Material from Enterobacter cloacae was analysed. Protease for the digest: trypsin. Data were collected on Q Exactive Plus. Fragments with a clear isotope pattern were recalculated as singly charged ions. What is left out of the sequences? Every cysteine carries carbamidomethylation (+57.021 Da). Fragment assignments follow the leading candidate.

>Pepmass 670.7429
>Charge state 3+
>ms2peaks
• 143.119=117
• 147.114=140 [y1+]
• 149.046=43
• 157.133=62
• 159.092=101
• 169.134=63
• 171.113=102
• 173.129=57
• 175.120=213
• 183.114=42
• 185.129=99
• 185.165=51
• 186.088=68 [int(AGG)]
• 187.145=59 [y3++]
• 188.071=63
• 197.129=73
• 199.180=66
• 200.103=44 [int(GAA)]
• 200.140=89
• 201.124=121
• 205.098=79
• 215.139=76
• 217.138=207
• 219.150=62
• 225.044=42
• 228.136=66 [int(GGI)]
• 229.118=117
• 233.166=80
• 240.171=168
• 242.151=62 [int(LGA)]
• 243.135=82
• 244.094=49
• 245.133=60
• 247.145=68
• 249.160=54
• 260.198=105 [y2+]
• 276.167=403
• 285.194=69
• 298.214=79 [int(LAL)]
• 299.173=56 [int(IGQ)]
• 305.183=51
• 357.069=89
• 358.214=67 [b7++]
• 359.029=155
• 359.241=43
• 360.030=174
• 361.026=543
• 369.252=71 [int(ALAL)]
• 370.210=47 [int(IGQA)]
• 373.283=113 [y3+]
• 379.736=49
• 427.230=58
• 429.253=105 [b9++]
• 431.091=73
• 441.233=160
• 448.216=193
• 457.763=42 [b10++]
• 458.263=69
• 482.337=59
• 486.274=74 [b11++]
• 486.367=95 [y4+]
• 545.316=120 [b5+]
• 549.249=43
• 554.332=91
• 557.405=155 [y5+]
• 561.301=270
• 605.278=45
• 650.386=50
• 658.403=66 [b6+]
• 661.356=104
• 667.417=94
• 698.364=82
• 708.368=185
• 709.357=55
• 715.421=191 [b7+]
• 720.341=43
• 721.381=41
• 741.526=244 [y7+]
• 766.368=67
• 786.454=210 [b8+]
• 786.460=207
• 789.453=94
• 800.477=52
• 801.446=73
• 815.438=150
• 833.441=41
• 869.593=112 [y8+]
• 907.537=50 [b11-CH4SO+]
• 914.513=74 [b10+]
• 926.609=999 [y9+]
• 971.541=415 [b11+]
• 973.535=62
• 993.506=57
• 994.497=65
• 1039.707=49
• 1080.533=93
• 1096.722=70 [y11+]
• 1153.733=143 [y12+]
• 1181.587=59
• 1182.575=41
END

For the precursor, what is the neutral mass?
2009.207 Da [(m/z − 1.00728) × 3].

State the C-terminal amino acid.
Lysine, i.e. K.

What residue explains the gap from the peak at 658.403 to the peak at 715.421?
The residue matching the gap of 57.018 is glycine (G), residue mass 57.021.

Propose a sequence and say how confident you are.
M[Oxidation]KVAVLGAAGGIGQALALLLK
Confidence: 99%
Alternatives: nothing close